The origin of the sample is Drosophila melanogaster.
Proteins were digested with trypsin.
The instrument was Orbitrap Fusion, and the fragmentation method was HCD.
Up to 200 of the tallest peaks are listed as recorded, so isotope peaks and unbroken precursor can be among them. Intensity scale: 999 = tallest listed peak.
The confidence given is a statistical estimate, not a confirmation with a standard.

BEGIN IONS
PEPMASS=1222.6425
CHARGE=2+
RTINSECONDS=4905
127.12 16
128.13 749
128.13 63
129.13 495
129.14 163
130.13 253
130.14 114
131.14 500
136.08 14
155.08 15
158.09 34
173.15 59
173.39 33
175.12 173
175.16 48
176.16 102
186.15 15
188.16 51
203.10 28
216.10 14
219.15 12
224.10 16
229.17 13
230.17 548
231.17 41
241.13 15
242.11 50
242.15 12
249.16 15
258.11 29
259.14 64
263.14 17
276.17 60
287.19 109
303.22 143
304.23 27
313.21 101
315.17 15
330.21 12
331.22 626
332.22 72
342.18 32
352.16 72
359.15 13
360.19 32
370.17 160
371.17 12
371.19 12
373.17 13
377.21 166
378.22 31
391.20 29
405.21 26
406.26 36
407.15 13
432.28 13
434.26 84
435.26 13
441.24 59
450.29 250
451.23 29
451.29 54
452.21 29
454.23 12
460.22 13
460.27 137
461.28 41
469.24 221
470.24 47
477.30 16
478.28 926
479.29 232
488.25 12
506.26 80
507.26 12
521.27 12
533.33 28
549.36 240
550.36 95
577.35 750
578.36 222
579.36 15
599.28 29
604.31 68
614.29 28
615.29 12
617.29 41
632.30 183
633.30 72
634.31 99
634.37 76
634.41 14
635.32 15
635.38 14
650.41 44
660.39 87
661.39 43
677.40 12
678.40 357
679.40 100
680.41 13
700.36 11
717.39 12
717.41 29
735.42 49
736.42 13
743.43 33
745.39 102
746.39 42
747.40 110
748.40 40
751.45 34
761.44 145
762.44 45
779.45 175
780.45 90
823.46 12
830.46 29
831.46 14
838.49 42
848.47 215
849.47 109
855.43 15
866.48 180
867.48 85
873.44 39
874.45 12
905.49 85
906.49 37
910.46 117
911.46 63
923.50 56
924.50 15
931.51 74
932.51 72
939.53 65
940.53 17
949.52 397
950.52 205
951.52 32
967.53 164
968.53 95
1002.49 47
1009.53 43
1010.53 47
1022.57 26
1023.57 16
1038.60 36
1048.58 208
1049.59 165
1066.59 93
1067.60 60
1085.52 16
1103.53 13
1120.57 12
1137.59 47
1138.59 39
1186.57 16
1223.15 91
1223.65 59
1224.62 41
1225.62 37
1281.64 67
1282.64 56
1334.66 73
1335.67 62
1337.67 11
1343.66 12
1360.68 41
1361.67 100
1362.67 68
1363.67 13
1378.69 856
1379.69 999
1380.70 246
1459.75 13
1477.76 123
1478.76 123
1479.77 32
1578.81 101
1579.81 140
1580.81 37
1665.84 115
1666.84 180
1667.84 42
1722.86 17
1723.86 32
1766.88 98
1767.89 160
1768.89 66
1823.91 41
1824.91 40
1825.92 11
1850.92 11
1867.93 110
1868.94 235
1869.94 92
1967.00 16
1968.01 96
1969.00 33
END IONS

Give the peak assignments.
reporter (127.12) | reporter (128.13) | reporter (128.13) | reporter (129.13) | reporter (129.14) | reporter (130.13) | reporter (130.14) | reporter (131.14) | imm. Y (136.08) | internal PG (155.08) | y1-NH3 (158.09) | y1 (175.12) | internal TT (203.10) | internal SQ (216.10) | internal PGS-H2O (224.10) | whole tag (230.17) | whole tag isotope (231.17) | internal PGS (242.11) | internal IQ (242.15) | internal QE (258.11) | y2-NH3 (259.14) | internal VY (263.14) | y2 (276.17) | a1 (303.22) | a1 isotope (304.23) | internal SQV (315.17) | b1 (331.22) | b1 isotope (332.22) | internal QET (359.15) | y3-NH3 (360.19) | internal PGSQ (370.17) | internal PGSQ isotope (371.17) | internal IQE (371.19) | y3 (377.21) | y3 isotope (378.22) | internal QVY (391.20) | internal YIQ (405.21) | a2 (450.29) | a2 isotope (451.29) | b2-H2O (460.27) | b2-H2O isotope (461.28) | internal PGSQV (469.24) | internal PGSQV isotope (470.24) | b2 (478.28) | b2 isotope (479.29) | y4-H2O (488.25) | y4 (506.26) | y4 isotope (507.26) | a3 (549.36) | a3 isotope (550.36) | b3 (577.35) | b3 isotope (578.36) | b3 2nd isotope (579.36) | y5-NH3 (617.29) | internal PGSQVY (632.30) | internal PGSQVY isotope (633.30) | y5 (634.31) | y5 isotope (635.32) | a4 (650.41) | b4-H2O (660.39) | b4-H2O isotope (661.39) | b4 (678.40) | b4 isotope (679.40) | b4 2nd isotope (680.41) | y6 (747.40) | y6 isotope (748.40) | a5 (751.45) | b5-H2O (761.44) | b5-H2O isotope (762.44) | b5 (779.45) | b5 isotope (780.45) | a6 (838.49) | b6-H2O (848.47) | b6-H2O isotope (849.47) | b6 (866.48) | b6 isotope (867.48) | y7 (910.46) | y7 isotope (911.46) | a7 (939.53) | a7 isotope (940.53) | b7-H2O (949.52) | b7-H2O isotope (950.52) | b7-H2O 2nd isotope (951.52) | b7 (967.53) | b7 isotope (968.53) | y8 (1009.53) | y8 isotope (1010.53) | a8 (1038.60) | b8-H2O (1048.58) | b8-H2O isotope (1049.59) | b8 (1066.59) | b8 isotope (1067.60) | y9-NH3 (1120.57) | y9 (1137.59) | y9 isotope (1138.59) | y10 (1224.62) | y10 isotope (1225.62) | y11 (1281.64) | y11 isotope (1282.64) | y12-H2O (1360.68) | y12-NH3 (1361.67) | y12-NH3 isotope (1362.67) | y12-NH3 2nd isotope (1363.67) | y12 (1378.69) | y12 isotope (1379.69) | y12 2nd isotope (1380.70) | y13-H2O (1459.75) | y13 (1477.76) | y13 isotope (1478.76) | y13 2nd isotope (1479.77) | y14 (1578.81) | y14 isotope (1579.81) | y14 2nd isotope (1580.81) | y15 (1665.84) | y15 isotope (1666.84) | y15 2nd isotope (1667.84) | y16 (1766.88) | y16 isotope (1767.89) | y16 2nd isotope (1768.89) | y17 (1867.93) | y17 isotope (1868.94) | y17 2nd isotope (1869.94) | y18 (1967.00)

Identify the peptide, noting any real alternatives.
[TMT6plex]-TFVTTSTVPGSQVYIQETTR
ID confidence: 0.99

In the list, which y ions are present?
y1, y2, y3, y4, y5, y6, y7, y8, y9, y10, y11, y12, y13, y14, y15, y16, y17 and y18.

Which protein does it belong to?
Paramyosin, long form (Prm, P35415), residues 856 to 875.